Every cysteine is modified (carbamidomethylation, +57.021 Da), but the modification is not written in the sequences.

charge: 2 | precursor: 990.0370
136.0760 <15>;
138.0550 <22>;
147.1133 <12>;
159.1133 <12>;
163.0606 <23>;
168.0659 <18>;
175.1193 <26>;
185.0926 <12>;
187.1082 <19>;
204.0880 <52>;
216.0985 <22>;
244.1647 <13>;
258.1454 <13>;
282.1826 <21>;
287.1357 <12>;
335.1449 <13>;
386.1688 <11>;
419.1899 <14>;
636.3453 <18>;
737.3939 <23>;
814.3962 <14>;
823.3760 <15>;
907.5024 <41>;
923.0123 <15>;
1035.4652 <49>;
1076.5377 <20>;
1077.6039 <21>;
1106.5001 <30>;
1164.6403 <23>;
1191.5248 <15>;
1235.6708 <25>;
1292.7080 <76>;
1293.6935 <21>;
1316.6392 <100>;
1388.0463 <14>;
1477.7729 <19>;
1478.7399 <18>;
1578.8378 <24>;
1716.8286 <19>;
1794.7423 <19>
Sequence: SVLTTGQGASAVGLTAYVQR (confidence 99%)
Modified residues: none
Elemental formula: C85H143N25O29
Calculated mass: 1978.0484 Da
Mass error: +5.6 ppm
Share of listed intensity explained: 43%
Cleavages seen: 11 of 19
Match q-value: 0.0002
Observed mass: 1978.059 Da
Order not fixed by the main ion series: S1-V2, L3-T4, G6-Q7, A11-V12, G13-L14, A16-Q19
Ion assignments: 175.1193 -> y1, 636.3453 -> y5, 737.3939 -> y6, 907.5024 -> y8, 1077.6039 -> y10, 1164.6403 -> y11, 1235.6708 -> y12, 1292.7080 -> y13, 1477.7729 -> y15, 1578.8378 -> y16, 187.1082 -> b2, 282.1826 -> b3-18, 159.1133 -> a2, 216.0985 -> internal-GAS, 258.1454 -> internal-SAV, 287.1357 -> internal-TGQ, 136.0760 -> imm Y

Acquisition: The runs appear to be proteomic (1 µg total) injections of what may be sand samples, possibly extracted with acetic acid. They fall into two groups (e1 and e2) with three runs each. Digestion of the proteins employed trypsin. Which fragmentation method? HCD.